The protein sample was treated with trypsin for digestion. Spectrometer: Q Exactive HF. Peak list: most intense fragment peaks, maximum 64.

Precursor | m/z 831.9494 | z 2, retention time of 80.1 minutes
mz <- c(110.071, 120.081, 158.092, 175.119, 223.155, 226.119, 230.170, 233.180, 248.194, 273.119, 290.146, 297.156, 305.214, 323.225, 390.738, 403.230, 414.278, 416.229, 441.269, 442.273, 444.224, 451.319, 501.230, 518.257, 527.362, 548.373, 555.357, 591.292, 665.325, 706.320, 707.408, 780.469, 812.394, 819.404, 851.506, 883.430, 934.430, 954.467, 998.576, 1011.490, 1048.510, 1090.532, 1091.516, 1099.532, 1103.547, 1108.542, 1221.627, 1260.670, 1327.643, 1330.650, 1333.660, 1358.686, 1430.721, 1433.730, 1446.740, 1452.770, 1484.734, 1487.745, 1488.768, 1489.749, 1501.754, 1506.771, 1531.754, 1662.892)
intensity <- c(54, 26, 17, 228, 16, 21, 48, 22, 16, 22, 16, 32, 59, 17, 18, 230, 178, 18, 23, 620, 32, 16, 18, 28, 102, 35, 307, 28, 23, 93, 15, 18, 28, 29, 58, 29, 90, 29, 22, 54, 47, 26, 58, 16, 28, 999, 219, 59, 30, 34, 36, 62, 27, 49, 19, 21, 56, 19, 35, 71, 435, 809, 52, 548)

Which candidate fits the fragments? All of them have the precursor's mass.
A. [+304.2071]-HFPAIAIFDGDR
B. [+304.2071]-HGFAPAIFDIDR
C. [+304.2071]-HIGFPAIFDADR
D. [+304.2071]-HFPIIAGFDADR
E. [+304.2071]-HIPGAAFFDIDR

E, which is [+304.2071]-HIPGAAFFDIDR. b and y ions matched to peaks: 5 for A, 10 for B, 7 for C, 5 for D and 18 for E.

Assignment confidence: 0.99
Peak annotations:
110.071,immonium H
120.081,immonium F
158.092,y1-NH3
175.119,y1
226.119,internal-PGA
273.119,y2-NH3
290.146,y2
297.156,internal-PGAA
305.214,tag ion
403.230,y3
414.278,a1
442.273,b1
444.224,internal-PGAAF
501.230,y4-NH3
518.257,y4
527.362,a2
555.357,b2
591.292,internal-PGAAFF
665.325,y5
780.469,b5
812.394,y6
851.506,b6
883.430,y7
954.467,y8
998.576,b7
1011.490,y9
1090.532,y10-H2O
1091.516,y10-NH3
1108.542,y10
1221.627,y11
1260.670,b9
1488.768,b11
1662.892,parent